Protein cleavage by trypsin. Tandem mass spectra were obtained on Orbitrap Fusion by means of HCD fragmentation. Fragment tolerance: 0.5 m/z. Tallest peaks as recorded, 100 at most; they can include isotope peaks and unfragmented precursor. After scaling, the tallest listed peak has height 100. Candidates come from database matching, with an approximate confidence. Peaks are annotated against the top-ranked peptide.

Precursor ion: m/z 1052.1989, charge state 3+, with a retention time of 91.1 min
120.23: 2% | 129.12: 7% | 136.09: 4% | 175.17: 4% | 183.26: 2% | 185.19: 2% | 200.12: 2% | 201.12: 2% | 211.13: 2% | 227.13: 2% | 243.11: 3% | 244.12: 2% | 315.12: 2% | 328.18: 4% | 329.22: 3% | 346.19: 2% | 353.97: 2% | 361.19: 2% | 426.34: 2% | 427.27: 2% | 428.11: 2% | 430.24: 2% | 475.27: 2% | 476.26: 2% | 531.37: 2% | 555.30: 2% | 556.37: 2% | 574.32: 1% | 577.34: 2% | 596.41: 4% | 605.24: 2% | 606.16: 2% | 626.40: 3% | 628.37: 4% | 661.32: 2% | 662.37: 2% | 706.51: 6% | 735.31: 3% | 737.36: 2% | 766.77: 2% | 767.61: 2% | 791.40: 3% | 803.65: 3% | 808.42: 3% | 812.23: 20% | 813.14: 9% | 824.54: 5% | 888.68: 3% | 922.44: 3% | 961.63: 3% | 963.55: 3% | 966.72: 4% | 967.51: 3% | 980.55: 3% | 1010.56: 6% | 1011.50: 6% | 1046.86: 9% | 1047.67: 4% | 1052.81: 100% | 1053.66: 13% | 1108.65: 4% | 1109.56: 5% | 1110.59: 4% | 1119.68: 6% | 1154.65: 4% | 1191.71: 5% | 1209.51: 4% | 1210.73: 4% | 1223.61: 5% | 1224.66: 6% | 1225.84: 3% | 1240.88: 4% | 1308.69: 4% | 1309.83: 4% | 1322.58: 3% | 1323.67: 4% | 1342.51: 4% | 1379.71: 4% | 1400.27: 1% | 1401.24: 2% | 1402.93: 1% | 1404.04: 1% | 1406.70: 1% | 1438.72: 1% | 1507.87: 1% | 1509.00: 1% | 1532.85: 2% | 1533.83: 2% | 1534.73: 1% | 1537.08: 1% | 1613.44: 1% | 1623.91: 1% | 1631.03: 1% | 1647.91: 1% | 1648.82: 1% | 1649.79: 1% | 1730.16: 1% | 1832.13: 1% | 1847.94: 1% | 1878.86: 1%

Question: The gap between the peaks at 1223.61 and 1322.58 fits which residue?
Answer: The residue matching the gap of 98.97 is valine (V), residue mass 99.07.

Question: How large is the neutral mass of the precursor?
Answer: 3153.575 Da, obtained as 3 × (m/z − 1.00728).

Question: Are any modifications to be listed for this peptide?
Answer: Nope.

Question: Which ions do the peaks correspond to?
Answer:
y1: 175.17
y3: 361.19
y4: 475.27
y5: 574.32
y6: 661.32
y8: 1010.56
y9: 1109.56
y10: 1223.61
y11: 1322.58
y13: 1532.85
y14: 1647.91
y15++: 888.68
y21++: 1210.73
b6: 735.31
b8: 961.63
b9: 1108.65
b10: 1209.51
b11: 1308.69
b12: 1379.71
b13: 1507.87
b14++: 812.23
b17++: 966.72
y5-H2O: 556.37
b10-H2O: 1191.71
Imm-F: 120.23
Imm-Y: 136.09
y9 M+1: 1110.59
b13 M+1: 1509.00

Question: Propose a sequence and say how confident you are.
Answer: YNREGDLLFTVAKDPIVNVWYSVNGER (high)

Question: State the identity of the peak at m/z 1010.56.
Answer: The signal at m/z 1010.56 corresponds to y8, namely the last 8 residues (WYSVNGER), charge 1+.

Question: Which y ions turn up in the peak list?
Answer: y1, y3, y4, y5, y6, y8, y9, y10, y11, y13, y14, y15 and y21.

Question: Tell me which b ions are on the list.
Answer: b6, b8, b9, b10, b11, b12, b13, b14 and b17.

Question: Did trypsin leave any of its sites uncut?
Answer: Yes, 2: after R3 and K13.